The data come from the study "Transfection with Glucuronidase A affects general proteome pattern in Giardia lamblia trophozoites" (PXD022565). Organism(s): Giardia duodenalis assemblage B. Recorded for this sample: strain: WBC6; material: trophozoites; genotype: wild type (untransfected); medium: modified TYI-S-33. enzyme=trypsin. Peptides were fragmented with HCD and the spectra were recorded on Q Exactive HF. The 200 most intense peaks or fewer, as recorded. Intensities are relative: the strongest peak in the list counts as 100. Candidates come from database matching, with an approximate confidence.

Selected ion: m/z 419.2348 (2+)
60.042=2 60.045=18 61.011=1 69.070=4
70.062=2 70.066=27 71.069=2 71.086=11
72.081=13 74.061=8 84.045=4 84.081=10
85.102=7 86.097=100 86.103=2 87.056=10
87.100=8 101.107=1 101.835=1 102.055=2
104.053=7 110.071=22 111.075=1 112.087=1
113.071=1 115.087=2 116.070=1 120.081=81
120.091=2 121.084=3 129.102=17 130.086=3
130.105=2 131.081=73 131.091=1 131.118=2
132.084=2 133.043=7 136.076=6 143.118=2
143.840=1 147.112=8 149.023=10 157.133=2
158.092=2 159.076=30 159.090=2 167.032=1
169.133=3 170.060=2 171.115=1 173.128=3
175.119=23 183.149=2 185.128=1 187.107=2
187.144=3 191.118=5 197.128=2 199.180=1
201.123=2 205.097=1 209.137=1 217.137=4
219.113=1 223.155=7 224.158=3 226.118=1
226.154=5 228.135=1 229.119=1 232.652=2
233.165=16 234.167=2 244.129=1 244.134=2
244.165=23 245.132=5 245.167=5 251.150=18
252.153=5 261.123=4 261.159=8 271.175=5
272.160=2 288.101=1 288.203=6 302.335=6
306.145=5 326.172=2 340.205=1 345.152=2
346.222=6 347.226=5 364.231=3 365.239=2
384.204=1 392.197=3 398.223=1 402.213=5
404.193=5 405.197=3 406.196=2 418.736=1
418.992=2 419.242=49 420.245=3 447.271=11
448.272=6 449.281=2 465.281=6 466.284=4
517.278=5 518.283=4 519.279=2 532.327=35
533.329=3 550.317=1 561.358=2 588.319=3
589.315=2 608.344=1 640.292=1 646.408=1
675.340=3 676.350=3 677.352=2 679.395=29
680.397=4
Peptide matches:
  SAFLMLR (leaning, 80%)
Annotation: 175.119 y1+ +R, 288.203 y2+ +L, 532.327 y4+ +LM, 679.395 y5+ +F, 340.205 y5++, 159.076 b2+ +SA, 306.145 b3+ +F, 158.092 y1-NH3+, 271.175 y2-NH3+, 402.213 y3-NH3+, 60.045 a1+, 131.081 a2+, 191.118 internal AF-CO, 217.137 internal LM-CO, 219.113 internal AF, 233.165 internal FL-CO, 245.132 internal LM, 261.159 internal FL, 392.197 internal FLM, 86.097 L/I immonium, 104.053 M immonium, 112.087 R-NH3 immonium, 120.081 F immonium, 87.100 L/I immonium iso1, 121.084 F immonium iso1, 132.084 a2+ iso1, 234.167 internal FL-CO iso1, 533.329 y4+ iso1, 680.397 y5+ iso1
Probably co-isolated: HLLTISALC[+57.0215]PK, charge 3, m/z 418.24; its peaks: 147.112 y1+, 244.165 y2+, 251.150 b2+, 364.231 b3+, 404.193 y3+, 465.281 b4+, 517.278 y4+, 588.319 y5+